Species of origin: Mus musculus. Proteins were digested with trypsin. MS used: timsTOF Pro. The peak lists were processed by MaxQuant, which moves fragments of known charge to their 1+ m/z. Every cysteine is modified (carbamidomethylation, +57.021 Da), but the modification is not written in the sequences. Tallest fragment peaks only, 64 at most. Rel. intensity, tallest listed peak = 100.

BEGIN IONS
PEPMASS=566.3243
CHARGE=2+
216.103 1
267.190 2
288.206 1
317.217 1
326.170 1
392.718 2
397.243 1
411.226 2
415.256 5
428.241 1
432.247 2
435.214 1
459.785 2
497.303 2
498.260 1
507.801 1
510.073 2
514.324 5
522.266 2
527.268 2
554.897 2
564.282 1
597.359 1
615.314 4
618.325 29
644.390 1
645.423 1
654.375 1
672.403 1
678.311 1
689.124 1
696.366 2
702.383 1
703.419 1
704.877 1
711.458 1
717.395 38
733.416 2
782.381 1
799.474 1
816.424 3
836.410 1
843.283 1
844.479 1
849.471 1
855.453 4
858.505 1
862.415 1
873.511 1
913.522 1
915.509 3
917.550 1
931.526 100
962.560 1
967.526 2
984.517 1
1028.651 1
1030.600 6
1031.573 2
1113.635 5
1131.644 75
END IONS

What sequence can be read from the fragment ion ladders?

From precursor m/z 566.3243 and charge 2+, the neutral mass comes to 1130.634 Da.

y series from the C-terminal end, starting value H2O + H+ (19.018):
y 317.217: +298.199 = a gap, left open
y 432.247: +115.030 = D
y 618.325: +186.078 = W
y 717.395: +99.070 = V
y 931.526: +214.131 = tentatively L/I + T, order unknown
y 1030.600: +99.074 = V
The last y ion falls 101.04 short of MH+, which corresponds to T

b series (read from the N-terminus; start 1.007, a proton):
b 415.256: +414.249 = a gap, left open
b 514.324: +99.068 = V

Reading, N- to C-terminus: TV<214.131>VWD<298.199> (unresolved stretches are given as masses).

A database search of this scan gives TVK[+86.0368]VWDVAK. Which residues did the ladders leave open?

214.131 = K[+86.0368] (calculated 214.132)
298.199 = VAK (calculated 298.200)
Its calculated mass is 1130.634 Da, and the precursor gives 1130.634.

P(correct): 0.90
Fragment ions: 317.217 [y3]; 432.247 [y4]; 618.325 [y5]; 717.395 [y6]; 931.526 [y7]; 1030.600 [y8]; 415.256 [b3]; 514.324 [b4]; 913.522 [y7-H2O]; 397.243 [b3-H2O]; 497.303 [b4-NH3]; 967.526 [b8-H2O]; 1131.644 [parent]; 615.314 [K[+86.0368]VWD internal]